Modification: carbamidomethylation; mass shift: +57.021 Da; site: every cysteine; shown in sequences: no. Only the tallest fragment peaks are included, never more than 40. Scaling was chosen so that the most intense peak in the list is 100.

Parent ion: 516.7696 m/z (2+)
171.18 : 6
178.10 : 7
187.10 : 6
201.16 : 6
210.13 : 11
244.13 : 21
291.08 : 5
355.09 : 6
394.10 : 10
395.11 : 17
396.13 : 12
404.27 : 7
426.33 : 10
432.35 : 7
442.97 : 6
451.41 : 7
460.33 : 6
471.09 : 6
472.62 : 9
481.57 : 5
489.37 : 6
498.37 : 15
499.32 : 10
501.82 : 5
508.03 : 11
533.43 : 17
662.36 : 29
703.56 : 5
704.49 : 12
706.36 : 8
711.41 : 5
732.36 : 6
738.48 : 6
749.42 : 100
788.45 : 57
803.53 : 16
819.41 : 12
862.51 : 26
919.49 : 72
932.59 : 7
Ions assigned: {"y3 +TQR": 404.27, "y4 +E": 533.43, "y5 +E": 662.36, "y6 +S": 749.42, "y7 +L": 862.51, "y8 +G": 919.49, "y8(2+)": 460.33, "b2 +LG": 171.18, "y6-NH3": 732.36, "y8-H2O(2+)": 451.41, "precursor-H2O(2+)": 508.03}
ID: LGLSEETQR, probability 0.99
Mods: none
Error: -0.1 ppm
Intensity explained: 48%
Bond coverage: 6 of 8

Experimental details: The sample: run type: fraction series; organism: Candidatus Nanohaloarchaeum antarcticus with Halorubrum lacusprofundi (enrichment co-culture); material: cells (whole cell protein extract); extract: SDS-PAGE gel slice, in-gel trypsin digest; fraction: gel slice above 315 kDa. Proteolysis: trypsin. Acquisition was done on Orbitrap Fusion Lumos. Expect fragment mass errors of up to 0.5 m/z.